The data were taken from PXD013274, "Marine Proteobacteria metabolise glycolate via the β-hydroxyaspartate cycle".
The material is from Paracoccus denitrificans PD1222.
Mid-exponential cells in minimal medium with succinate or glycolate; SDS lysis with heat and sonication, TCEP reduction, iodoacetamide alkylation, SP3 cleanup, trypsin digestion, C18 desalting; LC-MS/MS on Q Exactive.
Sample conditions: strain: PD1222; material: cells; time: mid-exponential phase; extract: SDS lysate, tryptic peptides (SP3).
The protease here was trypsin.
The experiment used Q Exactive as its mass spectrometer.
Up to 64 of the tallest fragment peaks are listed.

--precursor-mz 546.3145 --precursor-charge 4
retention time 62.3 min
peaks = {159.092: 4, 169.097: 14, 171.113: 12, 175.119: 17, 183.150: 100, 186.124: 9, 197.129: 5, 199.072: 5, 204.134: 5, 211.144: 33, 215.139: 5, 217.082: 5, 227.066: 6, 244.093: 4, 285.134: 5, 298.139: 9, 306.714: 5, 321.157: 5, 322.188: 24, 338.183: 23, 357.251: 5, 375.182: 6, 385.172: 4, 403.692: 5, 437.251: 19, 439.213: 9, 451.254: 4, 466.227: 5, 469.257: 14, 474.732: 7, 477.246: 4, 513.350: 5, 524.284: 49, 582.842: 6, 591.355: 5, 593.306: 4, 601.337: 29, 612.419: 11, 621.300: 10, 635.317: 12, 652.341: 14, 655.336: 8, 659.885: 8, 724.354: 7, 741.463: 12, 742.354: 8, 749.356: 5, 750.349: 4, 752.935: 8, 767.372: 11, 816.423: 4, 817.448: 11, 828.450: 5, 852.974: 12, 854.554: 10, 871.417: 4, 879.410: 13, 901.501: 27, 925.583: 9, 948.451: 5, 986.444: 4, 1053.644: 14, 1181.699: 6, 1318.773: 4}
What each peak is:
357.251,y3 +PLK
513.350,y4 +R
612.419,y5 +V
306.714,y5 2+
741.463,y6 +E
854.554,y7 +L
925.583,y8 +A
1053.644,y10 +GA
1181.699,y11 +Q
591.355,y11 2+
1318.773,y12 +H
659.885,y12 2+
752.935,y14 2+ +SV
852.974,y16 2+ +AE
901.501,y17 2+ +P
601.337,y17 3+
171.113,b2 +AV
582.842,y11-NH3 2+
298.139,internal PAE
385.172,internal PAES
621.300,internal PAESVH
Possible peptides:
#1 AVPLPAESVHQGAALEVRPLK | secure
Modified residues: none | Calculated monoisotopic mass: 2181.2270 Da | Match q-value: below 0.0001 | Species: Paracoccus denitrificans
Apparently also in the isolation window: ALHFWSEDQSVYR [z=3] - y1 175.119, b3 322.188, y2 338.183, y3 437.251, b4 469.257, y4 524.284, y5 652.341, b5 655.336, y6 767.372, b7 871.417, b8 986.444